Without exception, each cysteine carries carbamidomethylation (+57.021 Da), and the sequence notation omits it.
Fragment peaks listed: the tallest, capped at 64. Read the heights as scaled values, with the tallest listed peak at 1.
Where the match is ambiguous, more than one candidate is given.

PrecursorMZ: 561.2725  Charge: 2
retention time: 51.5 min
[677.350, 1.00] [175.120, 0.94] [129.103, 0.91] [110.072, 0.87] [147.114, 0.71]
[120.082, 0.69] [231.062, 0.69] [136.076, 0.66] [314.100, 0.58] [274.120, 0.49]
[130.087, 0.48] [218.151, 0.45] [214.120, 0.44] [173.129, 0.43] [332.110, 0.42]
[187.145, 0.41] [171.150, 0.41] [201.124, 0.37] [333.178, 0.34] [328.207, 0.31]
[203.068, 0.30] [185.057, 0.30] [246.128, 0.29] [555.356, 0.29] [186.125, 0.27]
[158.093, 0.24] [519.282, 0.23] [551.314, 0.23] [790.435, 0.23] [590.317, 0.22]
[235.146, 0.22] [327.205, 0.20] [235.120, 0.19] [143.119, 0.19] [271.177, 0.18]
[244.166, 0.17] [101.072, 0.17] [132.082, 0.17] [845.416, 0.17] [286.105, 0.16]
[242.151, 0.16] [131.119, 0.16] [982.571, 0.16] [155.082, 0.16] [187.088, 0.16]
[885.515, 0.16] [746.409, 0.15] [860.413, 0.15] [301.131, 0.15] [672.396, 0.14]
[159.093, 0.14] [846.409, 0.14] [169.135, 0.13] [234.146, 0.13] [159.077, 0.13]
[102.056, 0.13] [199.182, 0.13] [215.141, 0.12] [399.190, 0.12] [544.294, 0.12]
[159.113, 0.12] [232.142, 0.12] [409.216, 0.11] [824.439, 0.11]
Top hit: DDTISASVDAK
Assignment confidence: very strong
Lower-ranked matches: none in contention
Formula: C45H76N12O21; Theoretical neutral mass: 1120.5248 Da; Backbone bonds with an ion: 8 of 10; Source protein: Mitochondrial outer membrane protein porin (POR1, P83781); Position in protein: 50-60; Protein's organism: Candida albicans; Neutral mass: 1120.530 Da
Fragment ions: 129.103: y1-H2O, 130.087: y1-NH3, 147.114: y1, 201.124: y2-NH3, 203.068: a2, 218.151: y2, 231.062: b2, 314.100: b3-H2O, 332.110: b3, 333.178: y3, 519.282: y5, 590.317: y6, 677.350: y7, 790.435: y8

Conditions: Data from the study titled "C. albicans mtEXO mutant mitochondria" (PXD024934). The sample originates from Candida albicans. Enzymatic digestion was performed using trypsin. Spectra were recorded on LTQ Orbitrap Elite using HCD fragmentation.